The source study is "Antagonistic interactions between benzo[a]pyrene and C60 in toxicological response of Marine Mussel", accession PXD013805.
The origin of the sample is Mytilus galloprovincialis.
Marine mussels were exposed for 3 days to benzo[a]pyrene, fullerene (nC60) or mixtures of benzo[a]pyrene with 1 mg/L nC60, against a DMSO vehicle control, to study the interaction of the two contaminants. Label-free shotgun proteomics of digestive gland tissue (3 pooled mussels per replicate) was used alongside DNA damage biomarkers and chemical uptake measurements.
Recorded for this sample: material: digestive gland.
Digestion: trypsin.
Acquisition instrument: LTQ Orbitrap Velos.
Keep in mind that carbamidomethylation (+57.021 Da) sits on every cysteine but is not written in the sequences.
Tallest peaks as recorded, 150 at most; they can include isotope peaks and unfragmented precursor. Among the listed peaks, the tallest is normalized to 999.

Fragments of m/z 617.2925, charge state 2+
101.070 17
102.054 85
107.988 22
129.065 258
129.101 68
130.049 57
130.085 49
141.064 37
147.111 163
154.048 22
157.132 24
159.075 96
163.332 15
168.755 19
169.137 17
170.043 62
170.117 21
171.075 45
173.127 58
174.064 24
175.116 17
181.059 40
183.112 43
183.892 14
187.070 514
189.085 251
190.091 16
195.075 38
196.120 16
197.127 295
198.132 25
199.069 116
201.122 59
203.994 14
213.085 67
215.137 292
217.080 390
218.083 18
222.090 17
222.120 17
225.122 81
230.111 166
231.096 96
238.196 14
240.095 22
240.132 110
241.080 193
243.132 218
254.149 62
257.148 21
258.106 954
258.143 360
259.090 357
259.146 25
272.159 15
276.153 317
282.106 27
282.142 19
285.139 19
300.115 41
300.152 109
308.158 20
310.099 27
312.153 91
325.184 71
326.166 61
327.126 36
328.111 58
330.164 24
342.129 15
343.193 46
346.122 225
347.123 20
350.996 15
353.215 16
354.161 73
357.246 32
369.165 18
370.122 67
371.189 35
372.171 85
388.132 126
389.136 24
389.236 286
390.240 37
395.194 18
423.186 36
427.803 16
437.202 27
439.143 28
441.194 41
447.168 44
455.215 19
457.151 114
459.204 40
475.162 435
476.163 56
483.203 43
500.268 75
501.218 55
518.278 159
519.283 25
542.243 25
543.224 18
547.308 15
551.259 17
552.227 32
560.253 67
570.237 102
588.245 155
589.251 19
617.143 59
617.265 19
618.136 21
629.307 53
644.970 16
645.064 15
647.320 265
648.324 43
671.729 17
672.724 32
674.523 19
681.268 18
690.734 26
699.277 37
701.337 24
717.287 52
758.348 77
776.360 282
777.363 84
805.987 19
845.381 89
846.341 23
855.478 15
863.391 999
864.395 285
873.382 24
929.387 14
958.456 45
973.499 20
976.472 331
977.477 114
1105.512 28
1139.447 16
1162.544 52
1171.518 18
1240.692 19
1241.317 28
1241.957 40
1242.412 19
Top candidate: AGELSEEEIEK (confidence 0.99)
PTMs: none; Monoisotopic mass: 1232.5772 Da; Precursor mass error: -5.5 ppm; Matched intensity: 77%; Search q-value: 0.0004
Peak labels: 101.07 a_2, 102.05 immonium E, 129.07 b_2, 129.10 y_1-H2O, 130.09 y_1-NH3, 147.11 y_1, 159.08 int. GE-CO, 173.13 int. LS-CO, 183.11 int. LS-H2O, 187.07 int. GE, 189.09 int. SE-CO, 199.07 int. SE-H2O, 201.12 int. LS, 215.14 int. EL-CO, 217.08 int. SE, 218.08 int. SE iso1, 225.12 int. EL-H2O, 230.11 a_3, 231.10 int. EE-CO, 240.10 b_3-H2O, 241.08 int. EE-H2O, 243.13 int. EL, 258.11 b_3, 258.14 y_2-H2O, 259.09 int. EE, 259.15 y_2-H2O iso1, 276.15 y_2, 282.14 int. GEL-H2O, 300.15 int. GEL, 312.15 int. ELS-H2O, 328.11 int. SEE-H2O, 330.16 int. ELS, 343.19 a_4, 346.12 int. SEE, 347.12 int. SEE iso1, 354.16 int. EEI-H2O, 370.12 int. EEE-H2O, 371.19 b_4, 372.17 int. EEI, 388.13 int. EEE, 389.14 int. EEE iso1, 389.24 y_3, 390.24 y_3 iso1, 459.20 int. ELSE, 475.16 int. SEEE, 476.16 int. SEEE iso1, 500.27 y_4-H2O, 501.22 int. EEEI, 518.28 y_4, 519.28 y_4 iso1, 629.31 y_5-H2O, 647.32 y_5, 648.32 y_5 iso1, 758.35 y_6-H2O, 776.36 y_6, 777.36 y_6 iso1, 845.38 y_7-H2O, 863.39 y_7, 864.40 y_7 iso1, 958.46 y_8-H2O, 976.47 y_8, 977.48 y_8 iso1, 1105.51 y_9, 1162.54 y_10